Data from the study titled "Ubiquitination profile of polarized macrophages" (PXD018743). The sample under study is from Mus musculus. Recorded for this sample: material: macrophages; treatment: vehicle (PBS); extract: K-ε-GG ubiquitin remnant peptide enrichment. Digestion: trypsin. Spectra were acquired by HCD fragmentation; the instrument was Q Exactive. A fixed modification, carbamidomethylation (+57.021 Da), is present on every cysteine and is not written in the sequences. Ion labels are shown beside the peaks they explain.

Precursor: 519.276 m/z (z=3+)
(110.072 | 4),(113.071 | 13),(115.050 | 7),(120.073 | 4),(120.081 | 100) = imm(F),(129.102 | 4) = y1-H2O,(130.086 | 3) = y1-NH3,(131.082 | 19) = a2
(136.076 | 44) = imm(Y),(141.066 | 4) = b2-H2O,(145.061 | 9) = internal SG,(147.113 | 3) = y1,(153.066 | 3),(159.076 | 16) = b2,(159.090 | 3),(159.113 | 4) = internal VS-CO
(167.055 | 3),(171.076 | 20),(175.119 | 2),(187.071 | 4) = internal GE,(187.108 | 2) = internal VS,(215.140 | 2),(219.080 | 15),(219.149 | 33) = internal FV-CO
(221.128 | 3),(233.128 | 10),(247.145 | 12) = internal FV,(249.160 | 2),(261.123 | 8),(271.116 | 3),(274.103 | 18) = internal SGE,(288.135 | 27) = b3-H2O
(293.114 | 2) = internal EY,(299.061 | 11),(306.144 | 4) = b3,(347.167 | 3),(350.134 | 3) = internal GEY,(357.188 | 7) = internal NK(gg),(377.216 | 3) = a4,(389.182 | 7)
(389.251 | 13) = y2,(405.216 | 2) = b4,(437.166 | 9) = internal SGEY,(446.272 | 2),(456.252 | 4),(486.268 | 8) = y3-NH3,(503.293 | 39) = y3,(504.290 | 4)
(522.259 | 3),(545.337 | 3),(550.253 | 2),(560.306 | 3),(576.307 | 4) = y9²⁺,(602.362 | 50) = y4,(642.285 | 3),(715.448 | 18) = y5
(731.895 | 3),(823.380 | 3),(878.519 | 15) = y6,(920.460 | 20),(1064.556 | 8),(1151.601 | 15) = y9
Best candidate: GTFVSGEYLVNK(gg)K (prob. 99%)
Formula: C70H110N18O22
Theoretical neutral mass: 1554.8042 Da
Protein: Interferon-activable protein 204 (Ifi204, P0DOV2)